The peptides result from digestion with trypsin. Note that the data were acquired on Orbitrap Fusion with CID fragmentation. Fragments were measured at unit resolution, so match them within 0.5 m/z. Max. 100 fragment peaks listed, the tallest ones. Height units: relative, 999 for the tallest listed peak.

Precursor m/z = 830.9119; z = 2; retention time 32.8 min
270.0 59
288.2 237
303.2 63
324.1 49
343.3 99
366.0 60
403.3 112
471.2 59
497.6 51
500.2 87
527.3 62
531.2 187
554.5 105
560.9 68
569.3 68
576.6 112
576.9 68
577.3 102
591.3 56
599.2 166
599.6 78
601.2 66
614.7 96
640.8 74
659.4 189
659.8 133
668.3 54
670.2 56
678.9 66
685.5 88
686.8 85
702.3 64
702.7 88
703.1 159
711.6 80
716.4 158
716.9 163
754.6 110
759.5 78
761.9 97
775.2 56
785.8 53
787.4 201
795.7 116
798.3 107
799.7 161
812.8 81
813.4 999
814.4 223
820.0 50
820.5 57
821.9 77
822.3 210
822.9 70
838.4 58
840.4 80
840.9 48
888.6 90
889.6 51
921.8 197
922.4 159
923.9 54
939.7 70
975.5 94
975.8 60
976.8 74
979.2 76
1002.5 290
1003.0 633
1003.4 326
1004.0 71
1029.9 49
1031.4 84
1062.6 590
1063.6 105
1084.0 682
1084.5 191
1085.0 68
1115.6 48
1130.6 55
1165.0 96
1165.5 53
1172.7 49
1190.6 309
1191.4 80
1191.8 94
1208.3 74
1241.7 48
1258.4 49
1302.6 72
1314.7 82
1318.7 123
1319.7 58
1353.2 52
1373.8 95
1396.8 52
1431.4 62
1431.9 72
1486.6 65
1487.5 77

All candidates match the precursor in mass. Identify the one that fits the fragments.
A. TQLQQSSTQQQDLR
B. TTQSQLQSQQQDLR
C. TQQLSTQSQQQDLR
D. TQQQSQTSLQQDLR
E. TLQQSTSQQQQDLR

A
In terms of matched b and y ions, the counts are 22 for A, 11 for B, 14 for C, 12 for D and 15 for E.

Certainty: very strong
Peak identities:
288.2: y2
343.3: b3
403.3: y3
471.2: b4
531.2: y4
599.2: b5
659.4: y5
659.8: y11^2
668.3: b6-H2O
716.4: y12^2
787.4: y6
888.6: y7
889.6: y7 13C
975.5: y8
1002.5: b9
1062.6: y9
1063.6: y9 13C
1130.6: b10
1172.7: y10-H2O
1190.6: y10
1191.4: y10 13C
1241.7: b11-NH3
1318.7: y11
1319.7: y11 13C
1373.8: b12
1431.9: y12
1486.6: b13